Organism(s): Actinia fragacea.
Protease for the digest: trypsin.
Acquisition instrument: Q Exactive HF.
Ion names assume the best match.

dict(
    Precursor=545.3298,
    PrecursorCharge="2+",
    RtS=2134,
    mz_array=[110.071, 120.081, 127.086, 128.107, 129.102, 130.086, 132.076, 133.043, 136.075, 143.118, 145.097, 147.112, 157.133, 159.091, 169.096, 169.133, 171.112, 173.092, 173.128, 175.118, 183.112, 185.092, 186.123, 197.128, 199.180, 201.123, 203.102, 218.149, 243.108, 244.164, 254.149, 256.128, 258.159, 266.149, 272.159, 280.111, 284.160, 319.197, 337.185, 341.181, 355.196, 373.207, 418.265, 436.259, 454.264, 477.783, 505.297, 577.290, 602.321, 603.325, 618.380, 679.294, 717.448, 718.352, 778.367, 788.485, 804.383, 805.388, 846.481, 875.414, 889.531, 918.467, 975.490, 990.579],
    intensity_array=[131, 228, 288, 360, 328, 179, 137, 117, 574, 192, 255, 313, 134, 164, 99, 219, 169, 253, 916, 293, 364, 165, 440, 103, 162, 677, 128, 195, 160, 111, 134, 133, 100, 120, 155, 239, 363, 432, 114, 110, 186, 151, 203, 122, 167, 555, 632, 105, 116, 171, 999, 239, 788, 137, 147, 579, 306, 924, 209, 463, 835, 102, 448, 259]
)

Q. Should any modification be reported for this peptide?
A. No reportable modification.

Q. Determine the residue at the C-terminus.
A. Lysine, symbol K.

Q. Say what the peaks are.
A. 129.102 y1-H2O; 130.086 y1-NH3; 143.118 int(AV-CO); 145.097 int(TA-CO); 147.112 y1; 171.112 int(AV); 173.092 int(TA); 173.128 a2; 183.112 b2-H2O; 185.092 int(TT-H2O); 201.123 b2; 203.102 int(TT); 218.149 y2; 254.149 int(TAV-H2O); 272.159 int(TAV); 284.160 b3-H2O; 319.197 y3; 355.196 b4-H2O; 373.207 b4; 418.265 y4; 454.264 b5-H2O; 505.297 y5; 618.380 y6; 717.448 y7; 788.485 y8; 889.531 y9; 990.579 y10

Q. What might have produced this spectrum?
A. VTTAVLSVTAK
ID confidence: 0.99

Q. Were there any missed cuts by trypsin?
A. No site was missed.